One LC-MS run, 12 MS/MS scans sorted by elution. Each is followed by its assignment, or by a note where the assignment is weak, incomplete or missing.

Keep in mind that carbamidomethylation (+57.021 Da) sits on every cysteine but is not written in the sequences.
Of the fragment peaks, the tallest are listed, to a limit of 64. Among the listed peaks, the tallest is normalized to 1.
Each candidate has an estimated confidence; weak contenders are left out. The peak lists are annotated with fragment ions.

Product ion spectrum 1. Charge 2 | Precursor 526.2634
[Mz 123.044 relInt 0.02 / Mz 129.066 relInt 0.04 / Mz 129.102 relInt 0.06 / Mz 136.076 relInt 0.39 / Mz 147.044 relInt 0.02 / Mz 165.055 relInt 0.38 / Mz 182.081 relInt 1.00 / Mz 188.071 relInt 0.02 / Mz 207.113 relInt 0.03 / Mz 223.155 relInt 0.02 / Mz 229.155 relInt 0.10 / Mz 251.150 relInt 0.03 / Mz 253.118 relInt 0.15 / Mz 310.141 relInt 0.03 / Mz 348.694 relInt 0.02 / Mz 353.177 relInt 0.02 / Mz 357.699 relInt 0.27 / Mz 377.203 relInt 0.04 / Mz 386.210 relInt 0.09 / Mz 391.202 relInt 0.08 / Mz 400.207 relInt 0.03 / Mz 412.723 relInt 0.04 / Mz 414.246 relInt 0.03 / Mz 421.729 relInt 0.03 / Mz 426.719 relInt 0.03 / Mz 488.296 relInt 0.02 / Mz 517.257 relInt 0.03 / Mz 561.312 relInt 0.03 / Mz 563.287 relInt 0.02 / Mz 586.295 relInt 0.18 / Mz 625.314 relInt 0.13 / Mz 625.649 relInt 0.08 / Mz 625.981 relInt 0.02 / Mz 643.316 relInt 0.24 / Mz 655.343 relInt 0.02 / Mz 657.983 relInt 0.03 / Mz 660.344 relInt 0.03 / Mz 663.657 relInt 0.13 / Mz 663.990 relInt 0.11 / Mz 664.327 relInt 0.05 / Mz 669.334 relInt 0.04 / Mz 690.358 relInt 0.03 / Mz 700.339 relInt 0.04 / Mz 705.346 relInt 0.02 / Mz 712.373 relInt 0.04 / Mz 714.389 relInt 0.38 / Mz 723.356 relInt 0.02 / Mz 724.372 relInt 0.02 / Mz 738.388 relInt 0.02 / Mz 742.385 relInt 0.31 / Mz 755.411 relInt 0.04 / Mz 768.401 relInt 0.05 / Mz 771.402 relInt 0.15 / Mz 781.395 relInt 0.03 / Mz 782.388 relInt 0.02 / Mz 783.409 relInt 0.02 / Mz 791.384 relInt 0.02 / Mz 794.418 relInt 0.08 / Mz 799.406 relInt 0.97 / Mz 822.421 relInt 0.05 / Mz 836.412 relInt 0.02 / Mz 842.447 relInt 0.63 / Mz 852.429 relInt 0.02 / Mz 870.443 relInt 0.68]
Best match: unassigned

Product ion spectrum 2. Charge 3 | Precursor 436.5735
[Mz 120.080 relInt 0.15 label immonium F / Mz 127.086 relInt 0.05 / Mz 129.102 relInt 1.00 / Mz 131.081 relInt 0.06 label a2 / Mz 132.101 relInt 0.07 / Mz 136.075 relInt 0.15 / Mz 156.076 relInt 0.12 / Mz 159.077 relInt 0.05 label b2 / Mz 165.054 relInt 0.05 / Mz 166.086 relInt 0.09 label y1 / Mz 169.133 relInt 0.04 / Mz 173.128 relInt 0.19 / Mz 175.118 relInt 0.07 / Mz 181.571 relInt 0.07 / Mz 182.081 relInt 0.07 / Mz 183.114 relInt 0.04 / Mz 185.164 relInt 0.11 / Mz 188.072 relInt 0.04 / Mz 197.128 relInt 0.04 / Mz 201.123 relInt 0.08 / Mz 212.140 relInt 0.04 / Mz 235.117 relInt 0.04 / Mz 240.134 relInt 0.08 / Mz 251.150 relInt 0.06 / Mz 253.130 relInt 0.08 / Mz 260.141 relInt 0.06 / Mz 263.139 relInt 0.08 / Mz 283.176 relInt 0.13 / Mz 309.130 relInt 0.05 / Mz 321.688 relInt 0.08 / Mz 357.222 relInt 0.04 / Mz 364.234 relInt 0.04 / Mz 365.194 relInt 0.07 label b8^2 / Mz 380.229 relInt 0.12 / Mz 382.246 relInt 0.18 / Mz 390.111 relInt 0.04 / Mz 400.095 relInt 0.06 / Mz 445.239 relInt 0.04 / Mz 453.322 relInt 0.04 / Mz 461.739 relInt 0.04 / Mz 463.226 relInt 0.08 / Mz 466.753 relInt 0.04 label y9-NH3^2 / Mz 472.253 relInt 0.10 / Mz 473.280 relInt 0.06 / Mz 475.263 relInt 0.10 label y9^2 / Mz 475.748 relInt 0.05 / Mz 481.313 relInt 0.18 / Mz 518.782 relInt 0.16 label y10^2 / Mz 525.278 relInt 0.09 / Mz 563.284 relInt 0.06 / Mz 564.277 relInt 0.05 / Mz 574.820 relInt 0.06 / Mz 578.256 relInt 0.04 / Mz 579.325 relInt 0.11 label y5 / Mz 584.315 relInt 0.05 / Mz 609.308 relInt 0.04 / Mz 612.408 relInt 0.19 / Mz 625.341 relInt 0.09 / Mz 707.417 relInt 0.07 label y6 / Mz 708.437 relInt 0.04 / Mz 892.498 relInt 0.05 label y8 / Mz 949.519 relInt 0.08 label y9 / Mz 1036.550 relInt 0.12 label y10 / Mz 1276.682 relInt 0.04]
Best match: ASLSGGQKSRVAF 0.98
Bonds covered: 7 of 12
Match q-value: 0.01
Taxon: Homo sapiens

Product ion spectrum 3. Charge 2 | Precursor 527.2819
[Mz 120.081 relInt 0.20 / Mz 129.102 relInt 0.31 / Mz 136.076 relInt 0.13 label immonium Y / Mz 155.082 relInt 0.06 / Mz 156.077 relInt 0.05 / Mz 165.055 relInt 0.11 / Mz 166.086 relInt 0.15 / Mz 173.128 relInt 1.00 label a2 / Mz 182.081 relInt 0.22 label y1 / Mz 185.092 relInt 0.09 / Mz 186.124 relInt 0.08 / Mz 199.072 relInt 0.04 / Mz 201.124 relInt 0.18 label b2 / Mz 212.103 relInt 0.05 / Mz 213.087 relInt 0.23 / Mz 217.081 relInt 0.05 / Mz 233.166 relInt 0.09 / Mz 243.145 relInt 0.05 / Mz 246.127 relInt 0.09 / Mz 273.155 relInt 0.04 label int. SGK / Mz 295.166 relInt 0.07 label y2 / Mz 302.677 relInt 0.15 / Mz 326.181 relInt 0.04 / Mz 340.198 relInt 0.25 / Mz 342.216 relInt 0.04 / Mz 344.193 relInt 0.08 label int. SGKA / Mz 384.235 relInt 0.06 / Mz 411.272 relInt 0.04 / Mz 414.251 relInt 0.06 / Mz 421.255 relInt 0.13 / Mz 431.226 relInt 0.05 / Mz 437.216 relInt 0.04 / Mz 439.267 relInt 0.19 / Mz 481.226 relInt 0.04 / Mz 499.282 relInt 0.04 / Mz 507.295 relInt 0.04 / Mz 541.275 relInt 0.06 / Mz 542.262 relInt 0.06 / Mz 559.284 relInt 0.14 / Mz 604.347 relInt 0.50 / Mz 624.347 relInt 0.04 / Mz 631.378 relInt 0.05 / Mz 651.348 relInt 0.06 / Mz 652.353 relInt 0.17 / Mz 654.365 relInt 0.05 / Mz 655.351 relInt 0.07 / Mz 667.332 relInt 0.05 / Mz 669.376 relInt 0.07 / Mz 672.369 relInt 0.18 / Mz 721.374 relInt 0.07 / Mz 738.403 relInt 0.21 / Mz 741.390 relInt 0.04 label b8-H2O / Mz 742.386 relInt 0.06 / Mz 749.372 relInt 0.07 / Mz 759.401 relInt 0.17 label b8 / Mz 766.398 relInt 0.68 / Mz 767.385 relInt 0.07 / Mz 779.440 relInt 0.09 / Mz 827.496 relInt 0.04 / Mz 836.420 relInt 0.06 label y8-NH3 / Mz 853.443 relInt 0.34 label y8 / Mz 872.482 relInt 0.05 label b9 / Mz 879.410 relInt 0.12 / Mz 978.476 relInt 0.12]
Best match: SISGKASQLY 0.80 / other 0.20

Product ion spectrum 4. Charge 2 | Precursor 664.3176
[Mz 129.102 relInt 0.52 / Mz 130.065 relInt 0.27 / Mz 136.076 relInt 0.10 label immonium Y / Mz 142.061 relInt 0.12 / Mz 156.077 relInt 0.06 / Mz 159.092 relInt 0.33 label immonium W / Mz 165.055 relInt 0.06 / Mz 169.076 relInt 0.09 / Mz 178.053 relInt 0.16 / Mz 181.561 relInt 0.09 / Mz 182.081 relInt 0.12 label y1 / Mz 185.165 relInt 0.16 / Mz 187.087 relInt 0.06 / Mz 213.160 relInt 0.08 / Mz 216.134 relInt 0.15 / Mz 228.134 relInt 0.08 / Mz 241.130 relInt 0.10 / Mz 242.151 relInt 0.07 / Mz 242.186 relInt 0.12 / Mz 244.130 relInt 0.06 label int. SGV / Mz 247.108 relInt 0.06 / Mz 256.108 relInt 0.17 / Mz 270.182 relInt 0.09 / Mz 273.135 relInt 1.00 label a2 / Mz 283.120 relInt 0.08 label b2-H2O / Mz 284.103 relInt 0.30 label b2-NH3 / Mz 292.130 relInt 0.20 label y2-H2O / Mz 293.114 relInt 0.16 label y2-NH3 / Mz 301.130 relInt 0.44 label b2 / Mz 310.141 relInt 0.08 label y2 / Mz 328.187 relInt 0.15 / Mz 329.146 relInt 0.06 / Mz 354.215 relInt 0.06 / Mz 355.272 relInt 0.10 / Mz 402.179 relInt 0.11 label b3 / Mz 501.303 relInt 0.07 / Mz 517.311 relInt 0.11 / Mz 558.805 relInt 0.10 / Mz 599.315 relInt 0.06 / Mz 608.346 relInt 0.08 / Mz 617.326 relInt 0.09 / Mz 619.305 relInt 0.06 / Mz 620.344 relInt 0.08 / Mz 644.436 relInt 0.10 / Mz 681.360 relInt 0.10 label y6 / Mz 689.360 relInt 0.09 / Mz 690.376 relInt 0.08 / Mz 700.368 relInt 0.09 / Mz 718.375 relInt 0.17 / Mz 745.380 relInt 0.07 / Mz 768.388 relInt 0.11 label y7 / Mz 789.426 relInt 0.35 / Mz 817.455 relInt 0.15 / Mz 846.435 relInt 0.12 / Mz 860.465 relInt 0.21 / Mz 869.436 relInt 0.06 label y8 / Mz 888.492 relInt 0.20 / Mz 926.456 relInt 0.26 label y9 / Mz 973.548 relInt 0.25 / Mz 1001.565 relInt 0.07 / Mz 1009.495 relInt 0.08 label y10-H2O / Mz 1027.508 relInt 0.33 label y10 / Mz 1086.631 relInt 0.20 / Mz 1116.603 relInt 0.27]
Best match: NWTGTSKSGVQY 0.99
Bonds covered: 7 of 11
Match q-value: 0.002
Taxon: Homo sapiens

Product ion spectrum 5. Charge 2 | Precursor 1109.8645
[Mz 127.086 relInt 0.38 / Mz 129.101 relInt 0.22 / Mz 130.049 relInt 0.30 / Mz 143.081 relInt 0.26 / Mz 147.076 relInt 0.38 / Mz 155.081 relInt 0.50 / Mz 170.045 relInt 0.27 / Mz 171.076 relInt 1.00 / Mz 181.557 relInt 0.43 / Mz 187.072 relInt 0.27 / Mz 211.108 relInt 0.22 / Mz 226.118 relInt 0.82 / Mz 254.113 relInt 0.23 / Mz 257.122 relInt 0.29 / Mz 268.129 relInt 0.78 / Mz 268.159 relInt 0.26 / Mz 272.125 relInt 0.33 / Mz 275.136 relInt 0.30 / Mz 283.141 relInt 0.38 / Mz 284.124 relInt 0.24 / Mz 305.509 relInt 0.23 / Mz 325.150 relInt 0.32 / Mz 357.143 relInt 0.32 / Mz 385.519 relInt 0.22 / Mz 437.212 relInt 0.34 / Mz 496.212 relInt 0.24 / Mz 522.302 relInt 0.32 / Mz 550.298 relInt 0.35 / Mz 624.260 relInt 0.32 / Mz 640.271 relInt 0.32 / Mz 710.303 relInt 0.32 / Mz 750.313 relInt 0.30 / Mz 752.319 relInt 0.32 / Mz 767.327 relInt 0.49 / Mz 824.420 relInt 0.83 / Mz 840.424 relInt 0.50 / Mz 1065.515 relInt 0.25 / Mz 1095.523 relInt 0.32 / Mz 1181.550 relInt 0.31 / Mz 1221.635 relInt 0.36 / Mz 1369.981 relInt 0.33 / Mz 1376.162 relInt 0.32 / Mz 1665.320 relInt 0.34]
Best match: unassigned

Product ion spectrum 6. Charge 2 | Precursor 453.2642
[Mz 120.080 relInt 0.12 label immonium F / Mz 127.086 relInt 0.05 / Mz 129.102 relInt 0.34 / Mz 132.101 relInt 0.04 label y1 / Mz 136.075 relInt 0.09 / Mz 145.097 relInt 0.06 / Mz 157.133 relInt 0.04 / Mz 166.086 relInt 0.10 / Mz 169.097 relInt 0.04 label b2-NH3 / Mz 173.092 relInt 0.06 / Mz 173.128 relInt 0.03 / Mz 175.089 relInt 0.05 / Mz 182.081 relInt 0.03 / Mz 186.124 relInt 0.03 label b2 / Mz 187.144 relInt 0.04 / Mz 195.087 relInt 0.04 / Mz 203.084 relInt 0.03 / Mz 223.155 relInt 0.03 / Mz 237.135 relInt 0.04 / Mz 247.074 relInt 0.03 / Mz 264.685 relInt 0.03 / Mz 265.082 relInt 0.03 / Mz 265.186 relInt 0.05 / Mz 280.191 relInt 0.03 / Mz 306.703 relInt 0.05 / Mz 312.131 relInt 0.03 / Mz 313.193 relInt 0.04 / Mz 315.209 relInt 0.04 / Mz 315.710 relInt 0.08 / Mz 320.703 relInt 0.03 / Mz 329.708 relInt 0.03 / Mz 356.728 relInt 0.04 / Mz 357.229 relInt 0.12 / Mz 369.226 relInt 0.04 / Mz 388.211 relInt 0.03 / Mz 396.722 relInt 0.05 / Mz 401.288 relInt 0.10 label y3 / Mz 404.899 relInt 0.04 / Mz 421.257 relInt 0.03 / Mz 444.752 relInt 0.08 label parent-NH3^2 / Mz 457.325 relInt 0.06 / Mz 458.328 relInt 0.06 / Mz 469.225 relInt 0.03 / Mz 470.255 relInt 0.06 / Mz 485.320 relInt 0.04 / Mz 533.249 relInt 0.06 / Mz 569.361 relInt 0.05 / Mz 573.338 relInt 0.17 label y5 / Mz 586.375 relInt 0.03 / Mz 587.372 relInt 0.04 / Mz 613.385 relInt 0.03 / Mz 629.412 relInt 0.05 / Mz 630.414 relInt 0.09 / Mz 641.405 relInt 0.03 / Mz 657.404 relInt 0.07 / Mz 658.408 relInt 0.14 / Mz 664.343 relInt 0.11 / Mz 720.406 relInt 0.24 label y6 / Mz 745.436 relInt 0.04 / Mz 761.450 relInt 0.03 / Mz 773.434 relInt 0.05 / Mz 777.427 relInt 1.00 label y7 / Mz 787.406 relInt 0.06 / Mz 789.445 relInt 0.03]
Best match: KGFGDRLL 0.95
Bonds covered: 5 of 7
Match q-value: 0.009

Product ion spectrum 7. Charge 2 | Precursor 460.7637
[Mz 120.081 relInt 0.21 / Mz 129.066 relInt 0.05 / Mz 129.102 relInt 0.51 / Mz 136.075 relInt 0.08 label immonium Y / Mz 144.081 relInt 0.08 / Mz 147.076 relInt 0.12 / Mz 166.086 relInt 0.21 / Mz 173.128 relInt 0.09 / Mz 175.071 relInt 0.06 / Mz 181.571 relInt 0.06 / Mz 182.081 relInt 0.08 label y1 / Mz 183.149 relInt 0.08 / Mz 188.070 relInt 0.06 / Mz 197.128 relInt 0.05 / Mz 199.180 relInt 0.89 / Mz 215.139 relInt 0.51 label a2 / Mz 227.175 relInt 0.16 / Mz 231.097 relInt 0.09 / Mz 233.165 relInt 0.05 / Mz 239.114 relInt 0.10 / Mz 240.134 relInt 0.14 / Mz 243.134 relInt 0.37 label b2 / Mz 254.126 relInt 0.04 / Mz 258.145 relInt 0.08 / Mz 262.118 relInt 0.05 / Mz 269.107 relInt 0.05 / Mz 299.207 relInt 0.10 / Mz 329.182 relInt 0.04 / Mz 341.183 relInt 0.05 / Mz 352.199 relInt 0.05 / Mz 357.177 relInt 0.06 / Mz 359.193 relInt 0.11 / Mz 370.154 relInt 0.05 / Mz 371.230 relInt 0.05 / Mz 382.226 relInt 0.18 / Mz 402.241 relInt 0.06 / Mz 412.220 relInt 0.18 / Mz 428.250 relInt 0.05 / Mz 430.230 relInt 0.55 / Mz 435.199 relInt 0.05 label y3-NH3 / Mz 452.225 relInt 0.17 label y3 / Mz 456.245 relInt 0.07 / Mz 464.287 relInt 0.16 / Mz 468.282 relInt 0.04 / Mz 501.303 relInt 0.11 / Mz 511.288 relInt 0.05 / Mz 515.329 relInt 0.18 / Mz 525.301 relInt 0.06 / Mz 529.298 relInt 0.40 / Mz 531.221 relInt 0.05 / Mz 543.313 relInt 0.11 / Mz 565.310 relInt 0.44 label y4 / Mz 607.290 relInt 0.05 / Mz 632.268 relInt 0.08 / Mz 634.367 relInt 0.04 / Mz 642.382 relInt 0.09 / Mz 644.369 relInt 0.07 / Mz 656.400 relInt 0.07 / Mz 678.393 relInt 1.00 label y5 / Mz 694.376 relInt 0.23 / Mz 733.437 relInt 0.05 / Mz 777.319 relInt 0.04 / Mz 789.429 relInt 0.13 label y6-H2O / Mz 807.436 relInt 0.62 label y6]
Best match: IEILNRY 0.95
Bonds covered: 5 of 6
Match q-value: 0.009
Taxon: Homo sapiens

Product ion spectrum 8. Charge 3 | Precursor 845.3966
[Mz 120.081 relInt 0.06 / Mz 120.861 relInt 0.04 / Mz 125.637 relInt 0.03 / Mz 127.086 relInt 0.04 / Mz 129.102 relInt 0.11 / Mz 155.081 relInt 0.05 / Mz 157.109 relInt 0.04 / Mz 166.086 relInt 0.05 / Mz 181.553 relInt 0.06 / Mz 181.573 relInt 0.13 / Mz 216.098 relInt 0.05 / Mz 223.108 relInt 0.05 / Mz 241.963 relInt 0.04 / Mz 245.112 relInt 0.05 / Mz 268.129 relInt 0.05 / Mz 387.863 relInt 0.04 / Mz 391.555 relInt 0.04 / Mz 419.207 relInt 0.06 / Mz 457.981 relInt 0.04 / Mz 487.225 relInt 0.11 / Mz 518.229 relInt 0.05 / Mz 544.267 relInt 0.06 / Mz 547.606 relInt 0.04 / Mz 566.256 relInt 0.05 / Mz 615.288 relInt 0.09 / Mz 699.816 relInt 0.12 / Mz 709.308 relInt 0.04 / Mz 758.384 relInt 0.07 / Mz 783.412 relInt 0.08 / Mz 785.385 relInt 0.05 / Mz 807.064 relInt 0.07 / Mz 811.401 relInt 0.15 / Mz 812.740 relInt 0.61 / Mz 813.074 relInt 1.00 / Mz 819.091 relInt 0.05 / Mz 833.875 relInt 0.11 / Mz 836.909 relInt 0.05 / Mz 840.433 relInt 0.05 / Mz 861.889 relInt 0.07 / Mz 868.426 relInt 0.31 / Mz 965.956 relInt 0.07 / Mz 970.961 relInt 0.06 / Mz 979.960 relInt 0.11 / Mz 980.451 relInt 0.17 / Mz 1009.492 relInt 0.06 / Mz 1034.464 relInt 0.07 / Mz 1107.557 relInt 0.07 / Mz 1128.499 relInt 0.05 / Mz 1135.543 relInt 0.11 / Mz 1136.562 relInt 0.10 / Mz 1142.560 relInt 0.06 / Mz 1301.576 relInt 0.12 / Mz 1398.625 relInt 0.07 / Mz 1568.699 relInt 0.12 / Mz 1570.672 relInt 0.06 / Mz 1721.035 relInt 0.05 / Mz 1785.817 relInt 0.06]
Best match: no peptide assigned

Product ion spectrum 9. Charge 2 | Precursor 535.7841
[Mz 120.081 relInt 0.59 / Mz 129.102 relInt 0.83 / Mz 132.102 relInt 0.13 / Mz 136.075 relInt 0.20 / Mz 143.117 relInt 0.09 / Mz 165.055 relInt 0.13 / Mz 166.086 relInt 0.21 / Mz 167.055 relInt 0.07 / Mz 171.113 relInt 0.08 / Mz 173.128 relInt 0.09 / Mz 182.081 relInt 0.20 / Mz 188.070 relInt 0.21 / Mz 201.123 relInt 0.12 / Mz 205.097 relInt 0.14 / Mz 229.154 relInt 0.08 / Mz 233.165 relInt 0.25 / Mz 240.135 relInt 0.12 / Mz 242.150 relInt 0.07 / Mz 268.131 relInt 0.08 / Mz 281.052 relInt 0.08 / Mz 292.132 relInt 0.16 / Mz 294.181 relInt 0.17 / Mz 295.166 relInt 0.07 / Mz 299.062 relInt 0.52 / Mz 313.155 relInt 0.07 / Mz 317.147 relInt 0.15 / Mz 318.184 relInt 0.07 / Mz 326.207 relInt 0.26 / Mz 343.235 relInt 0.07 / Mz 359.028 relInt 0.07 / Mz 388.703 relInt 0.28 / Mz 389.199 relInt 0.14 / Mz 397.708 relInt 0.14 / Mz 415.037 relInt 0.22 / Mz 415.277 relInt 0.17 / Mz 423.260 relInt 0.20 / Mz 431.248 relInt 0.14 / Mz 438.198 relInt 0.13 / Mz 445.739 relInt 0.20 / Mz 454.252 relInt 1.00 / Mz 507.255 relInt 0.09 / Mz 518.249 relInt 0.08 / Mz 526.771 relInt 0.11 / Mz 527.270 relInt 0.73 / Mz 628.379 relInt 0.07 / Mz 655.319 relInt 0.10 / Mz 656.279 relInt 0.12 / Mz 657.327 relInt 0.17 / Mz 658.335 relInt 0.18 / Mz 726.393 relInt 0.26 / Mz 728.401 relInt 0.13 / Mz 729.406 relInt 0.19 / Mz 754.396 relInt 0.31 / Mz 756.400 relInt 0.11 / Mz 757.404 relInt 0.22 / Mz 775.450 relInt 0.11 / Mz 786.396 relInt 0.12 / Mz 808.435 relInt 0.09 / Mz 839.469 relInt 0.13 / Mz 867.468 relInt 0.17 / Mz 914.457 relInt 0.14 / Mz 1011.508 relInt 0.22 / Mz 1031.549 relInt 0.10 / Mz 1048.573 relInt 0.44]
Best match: not identified

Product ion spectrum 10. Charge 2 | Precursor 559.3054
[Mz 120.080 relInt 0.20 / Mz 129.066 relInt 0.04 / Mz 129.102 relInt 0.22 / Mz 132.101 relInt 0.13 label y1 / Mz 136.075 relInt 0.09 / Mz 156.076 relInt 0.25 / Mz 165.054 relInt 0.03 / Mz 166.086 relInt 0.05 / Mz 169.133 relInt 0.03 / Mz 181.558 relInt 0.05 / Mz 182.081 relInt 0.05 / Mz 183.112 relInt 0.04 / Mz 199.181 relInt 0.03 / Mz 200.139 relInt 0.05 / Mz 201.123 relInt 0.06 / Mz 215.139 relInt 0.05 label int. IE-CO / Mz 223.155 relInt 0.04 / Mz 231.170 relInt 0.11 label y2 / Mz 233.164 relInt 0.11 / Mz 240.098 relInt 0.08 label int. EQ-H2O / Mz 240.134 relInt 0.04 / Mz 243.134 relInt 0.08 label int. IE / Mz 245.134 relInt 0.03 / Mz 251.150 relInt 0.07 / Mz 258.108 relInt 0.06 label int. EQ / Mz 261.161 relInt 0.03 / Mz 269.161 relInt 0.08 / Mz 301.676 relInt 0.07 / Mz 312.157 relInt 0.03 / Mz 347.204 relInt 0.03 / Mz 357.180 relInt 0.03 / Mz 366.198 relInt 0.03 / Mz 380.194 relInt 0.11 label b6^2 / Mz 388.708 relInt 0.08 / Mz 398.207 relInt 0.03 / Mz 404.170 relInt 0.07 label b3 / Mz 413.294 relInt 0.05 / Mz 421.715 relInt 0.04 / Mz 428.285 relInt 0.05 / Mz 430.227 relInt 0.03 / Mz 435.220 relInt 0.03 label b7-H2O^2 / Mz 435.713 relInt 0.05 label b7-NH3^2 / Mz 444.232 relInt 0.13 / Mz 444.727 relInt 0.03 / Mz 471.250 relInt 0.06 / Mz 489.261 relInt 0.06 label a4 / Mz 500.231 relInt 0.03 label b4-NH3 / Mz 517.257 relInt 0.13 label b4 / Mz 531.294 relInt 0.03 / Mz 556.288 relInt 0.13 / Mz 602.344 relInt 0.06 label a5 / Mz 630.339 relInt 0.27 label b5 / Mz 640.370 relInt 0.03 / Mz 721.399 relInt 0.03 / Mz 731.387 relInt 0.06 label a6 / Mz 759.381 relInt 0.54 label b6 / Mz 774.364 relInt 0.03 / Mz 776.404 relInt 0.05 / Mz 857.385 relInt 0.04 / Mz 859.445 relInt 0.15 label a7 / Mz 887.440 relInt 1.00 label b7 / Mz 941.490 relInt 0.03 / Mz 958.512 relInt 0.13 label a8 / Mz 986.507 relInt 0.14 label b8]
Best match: SCRIIEQVL 0.90
Bonds covered: 6 of 8
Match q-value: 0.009
Taxon: Homo sapiens

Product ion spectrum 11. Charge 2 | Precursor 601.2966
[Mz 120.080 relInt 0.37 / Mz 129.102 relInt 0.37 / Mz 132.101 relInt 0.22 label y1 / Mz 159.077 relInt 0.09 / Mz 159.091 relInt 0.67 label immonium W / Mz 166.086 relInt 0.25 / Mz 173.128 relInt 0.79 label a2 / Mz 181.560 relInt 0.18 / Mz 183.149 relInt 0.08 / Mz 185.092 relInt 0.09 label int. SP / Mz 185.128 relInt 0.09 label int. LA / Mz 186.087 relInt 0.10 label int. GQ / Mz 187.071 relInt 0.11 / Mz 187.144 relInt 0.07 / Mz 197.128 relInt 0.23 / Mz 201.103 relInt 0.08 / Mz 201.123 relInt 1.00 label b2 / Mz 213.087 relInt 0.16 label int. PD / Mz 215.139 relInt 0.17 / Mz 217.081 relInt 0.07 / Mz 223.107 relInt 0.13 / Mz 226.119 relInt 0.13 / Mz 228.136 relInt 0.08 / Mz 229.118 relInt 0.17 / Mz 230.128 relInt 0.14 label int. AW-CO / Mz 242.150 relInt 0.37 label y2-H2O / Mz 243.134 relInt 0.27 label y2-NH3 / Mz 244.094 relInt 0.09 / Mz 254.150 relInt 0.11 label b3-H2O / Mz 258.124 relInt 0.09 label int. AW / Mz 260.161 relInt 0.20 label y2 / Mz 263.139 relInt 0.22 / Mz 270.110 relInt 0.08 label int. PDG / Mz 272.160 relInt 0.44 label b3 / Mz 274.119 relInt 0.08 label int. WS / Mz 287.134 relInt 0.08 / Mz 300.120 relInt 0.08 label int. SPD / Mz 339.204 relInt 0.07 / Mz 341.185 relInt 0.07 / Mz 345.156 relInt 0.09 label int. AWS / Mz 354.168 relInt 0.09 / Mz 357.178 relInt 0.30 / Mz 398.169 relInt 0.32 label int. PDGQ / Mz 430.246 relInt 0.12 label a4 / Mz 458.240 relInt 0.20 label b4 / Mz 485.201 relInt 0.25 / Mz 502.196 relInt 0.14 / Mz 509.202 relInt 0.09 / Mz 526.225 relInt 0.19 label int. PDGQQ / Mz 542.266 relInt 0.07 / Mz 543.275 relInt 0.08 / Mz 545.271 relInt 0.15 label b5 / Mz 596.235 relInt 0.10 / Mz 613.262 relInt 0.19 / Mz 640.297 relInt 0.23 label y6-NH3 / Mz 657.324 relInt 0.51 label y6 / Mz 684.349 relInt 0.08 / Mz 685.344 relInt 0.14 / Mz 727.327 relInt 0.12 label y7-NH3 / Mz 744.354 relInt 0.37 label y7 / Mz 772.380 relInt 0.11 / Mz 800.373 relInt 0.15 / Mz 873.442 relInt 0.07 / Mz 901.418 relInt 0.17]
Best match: SLAWSPDGQQL 0.98
Bonds covered: 6 of 10
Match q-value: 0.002
Taxon: Homo sapiens

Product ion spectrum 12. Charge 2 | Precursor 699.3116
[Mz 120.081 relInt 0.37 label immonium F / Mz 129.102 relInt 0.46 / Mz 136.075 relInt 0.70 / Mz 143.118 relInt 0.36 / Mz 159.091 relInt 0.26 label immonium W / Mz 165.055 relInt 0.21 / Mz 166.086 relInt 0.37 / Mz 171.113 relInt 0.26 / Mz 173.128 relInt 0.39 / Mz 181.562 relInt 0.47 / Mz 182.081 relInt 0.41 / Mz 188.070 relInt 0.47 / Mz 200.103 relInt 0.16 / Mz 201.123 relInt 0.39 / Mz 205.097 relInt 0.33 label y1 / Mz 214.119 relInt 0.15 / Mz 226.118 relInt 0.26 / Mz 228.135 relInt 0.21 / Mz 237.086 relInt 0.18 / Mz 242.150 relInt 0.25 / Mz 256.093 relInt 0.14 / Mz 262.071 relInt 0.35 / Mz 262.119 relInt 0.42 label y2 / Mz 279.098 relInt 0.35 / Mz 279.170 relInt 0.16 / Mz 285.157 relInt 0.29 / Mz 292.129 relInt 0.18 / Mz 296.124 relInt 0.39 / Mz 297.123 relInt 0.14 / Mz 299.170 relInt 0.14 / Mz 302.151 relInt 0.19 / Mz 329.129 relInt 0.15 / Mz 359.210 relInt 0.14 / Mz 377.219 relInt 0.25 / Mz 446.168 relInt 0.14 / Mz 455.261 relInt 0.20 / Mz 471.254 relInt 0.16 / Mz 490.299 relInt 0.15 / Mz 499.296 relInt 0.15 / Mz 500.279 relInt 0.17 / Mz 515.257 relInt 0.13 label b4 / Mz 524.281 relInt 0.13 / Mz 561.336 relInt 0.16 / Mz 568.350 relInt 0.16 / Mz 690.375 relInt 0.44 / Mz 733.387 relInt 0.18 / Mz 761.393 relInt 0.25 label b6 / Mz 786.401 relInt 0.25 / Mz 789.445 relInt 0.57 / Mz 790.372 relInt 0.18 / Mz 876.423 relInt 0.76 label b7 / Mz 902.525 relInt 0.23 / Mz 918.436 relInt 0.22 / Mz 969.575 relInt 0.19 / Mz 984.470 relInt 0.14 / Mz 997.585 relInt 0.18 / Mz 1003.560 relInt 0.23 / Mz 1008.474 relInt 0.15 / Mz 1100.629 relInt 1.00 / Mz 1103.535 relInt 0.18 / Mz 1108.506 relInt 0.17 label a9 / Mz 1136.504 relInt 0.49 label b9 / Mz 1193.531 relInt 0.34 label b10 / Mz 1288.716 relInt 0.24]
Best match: TRQEFVDMEGW 0.95
Bonds covered: 5 of 10
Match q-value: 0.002
Taxon: Homo sapiens

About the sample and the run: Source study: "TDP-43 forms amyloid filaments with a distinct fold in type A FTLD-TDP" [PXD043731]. The sample was obtained from Homo sapiens. The digest was prepared with chymotrypsin. Instrument: Orbitrap Eclipse, HCD.